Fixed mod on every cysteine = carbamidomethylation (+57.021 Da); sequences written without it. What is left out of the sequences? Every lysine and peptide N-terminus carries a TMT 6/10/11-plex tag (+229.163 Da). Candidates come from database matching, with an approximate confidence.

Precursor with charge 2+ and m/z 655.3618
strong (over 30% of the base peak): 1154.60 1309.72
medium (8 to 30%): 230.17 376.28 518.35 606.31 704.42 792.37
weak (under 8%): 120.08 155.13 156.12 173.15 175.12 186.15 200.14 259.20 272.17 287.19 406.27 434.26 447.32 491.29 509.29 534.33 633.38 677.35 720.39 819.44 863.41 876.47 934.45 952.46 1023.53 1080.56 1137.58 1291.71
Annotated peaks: {"y1+ +K": 376.28, "y2+ +A": 447.32, "y3+ +A": 518.35, "y4+ +D": 633.38, "y5+ +A": 704.42, "y6+ +D": 819.44, "y7+ +G": 876.47, "y8+ +F": 1023.53, "b1+ +G": 287.19, "b2+ +F": 434.26, "b3+ +G": 491.29, "b4+ +D": 606.31, "b5+ +A": 677.35, "b6+ +D": 792.37, "b7+ +A": 863.41, "b8+ +A": 934.45, "a1+": 259.20, "a2+": 406.27, "prec+": 1309.72, "F immonium": 120.08, "cleaved tag": 230.17}
Likeliest peptide: GFGDADAAK
Conf.: 99%
Modifications: only the fixed ones | Chemical formula: C52[13C]8H94N12[15N]2O18 | Theoretical neutral mass: 1308.7080 Da | Mass error: +0.8 ppm | Explained intensity: 76% | Cleavages seen: 8 of 8 | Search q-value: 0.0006 | Protein match: D-beta-hydroxybutyrate dehydrogenase (hbdH1, Q9X6U2) | Neutral mass: 1308.709 Da | Residues the ladder does not order: none

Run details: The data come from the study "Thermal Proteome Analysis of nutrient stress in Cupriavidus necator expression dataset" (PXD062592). The sample analysed here came from Cupriavidus necator H16. Recorded for this sample: strain: H16; material: cells. Enzymatic digestion was performed using trypsin. Source instrument: Q Exactive. Fragment m/z values are singly charged equivalents where a charge could be assigned, and as recorded otherwise.